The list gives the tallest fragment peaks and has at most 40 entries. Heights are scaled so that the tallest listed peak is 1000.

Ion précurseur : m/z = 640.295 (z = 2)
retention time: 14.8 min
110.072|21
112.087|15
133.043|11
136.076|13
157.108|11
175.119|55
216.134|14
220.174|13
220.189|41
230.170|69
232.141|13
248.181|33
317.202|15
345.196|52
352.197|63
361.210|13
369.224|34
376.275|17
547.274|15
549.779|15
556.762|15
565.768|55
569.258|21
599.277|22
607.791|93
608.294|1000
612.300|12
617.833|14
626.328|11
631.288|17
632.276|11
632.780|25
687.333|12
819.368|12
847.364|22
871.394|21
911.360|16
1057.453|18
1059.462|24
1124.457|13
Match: [+229.1629]-DMAGM[+15.9949]C[+57.0215]PPR (confidence 0.85)
Elemental formula: C48[13C]4H87N14[15N]O16S3; Calculated mass: 1278.5722 Da; Bond coverage: 4 of 8; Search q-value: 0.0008
Assignments: y1+ 175.119 | y3+ 369.224 | b1+ 345.196 | b3+ 547.274 | b6+ 911.360 | y1-H2O+ 157.108 | y3-NH3+ 352.197 | y8-CH4SO+ 871.394 | b5-CH4SO+ 687.333 | b6-CH4SO+ 847.364 | a1+ 317.202 | parent-CH4SO++ 608.294 | parent-H2O++ 631.288 | R-NH3 immonium 112.087 | C(cam) immonium 133.043 | intact tag 230.170

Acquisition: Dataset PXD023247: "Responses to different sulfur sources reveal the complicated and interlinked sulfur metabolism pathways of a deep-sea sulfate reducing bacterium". Sample origin: Oceanidesulfovibrio marinus. Peptides were produced with trypsin as the protease. Note that the data were acquired on Q Exactive Plus with HCD fragmentation.